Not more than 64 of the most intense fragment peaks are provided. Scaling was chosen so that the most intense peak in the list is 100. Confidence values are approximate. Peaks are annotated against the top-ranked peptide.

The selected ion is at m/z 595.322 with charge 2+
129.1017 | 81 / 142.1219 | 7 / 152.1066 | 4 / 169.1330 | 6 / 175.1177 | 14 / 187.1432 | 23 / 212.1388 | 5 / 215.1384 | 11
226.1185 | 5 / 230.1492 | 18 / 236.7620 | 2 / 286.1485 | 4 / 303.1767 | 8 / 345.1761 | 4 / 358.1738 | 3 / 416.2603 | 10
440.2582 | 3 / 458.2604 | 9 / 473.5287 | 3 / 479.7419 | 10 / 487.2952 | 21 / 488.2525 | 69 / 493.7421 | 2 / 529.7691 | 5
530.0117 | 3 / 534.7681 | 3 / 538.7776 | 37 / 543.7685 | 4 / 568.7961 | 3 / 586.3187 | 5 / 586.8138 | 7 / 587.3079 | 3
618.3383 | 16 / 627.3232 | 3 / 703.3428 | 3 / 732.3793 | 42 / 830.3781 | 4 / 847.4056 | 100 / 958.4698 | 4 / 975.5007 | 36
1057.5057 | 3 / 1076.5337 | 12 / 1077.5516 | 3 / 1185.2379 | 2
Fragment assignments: y1 = 175.1177, y2 = 303.1767, y3 = 416.2603, y4 = 487.2952, y5 = 618.3383, y6 = 732.3793, y7 = 847.4056, y8 = 975.5007, y8^2 = 488.2525, y9^2 = 538.7776, b2 = 215.1384, b4 = 458.2604, b6 = 703.3428, y2-NH3 = 286.1485, y7-NH3 = 830.3781, y8-NH3 = 958.4698, y8-NH3^2 = 479.7419, y9-H2O^2 = 529.7691, a2 = 187.1432, precursor-H2O^2 = 586.3187, int(TK-H2O) = 212.1388, int(TK) = 230.1492, int(TKD) = 345.1761, int(KDN) = 358.1738
Best match: LTKDNMALQR
Estimated probability: 0.99
Modified residues: none; Explained intensity: 74%; Bonds covered: 9 of 9; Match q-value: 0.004; Protein match: Stress-70 protein, mitochondrial (HSPA9, P38646); Position in protein: 298-307; Protein's organism: Homo sapiens; Observed mass: 1188.629 Da; Specificity: one end was not made by the enzyme

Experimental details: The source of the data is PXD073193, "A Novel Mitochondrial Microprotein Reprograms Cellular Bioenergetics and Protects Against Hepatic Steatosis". Derived from Homo sapiens. Sample details: extract: immunoprecipitate, in-gel tryptic digest. The proteins had been digested by trypsin. Fragment spectra were generated by HCD and measured on Orbitrap Exploris 480.